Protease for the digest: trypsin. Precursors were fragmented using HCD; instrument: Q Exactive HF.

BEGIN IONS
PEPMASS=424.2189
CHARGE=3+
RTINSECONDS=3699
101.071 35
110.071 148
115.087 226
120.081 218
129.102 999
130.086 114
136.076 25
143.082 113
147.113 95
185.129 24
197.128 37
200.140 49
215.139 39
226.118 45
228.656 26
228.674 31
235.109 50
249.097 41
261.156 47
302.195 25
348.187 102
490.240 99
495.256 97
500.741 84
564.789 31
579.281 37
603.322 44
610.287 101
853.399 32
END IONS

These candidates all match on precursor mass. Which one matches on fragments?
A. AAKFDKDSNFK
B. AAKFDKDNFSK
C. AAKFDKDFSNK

C, which is AAKFDKDFSNK. Number of matched b and y ions: 7 for A, 7 for B and 9 for C.

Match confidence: 0.99
Peak annotations: [(115.09, "a(2)"), (120.08, "imm F"), (129.10, "y(1)-H2O"), (130.09, "y(1)-NH3"), (143.08, "b(2)"), (147.11, "y(1)"), (200.14, "int AK"), (235.11, "int FS"), (261.16, "y(2)"), (348.19, "y(3)"), (495.26, "y(4)"), (500.74, "y(8) 2+"), (564.79, "y(9) 2+"), (610.29, "y(5)"), (853.40, "y(7)")]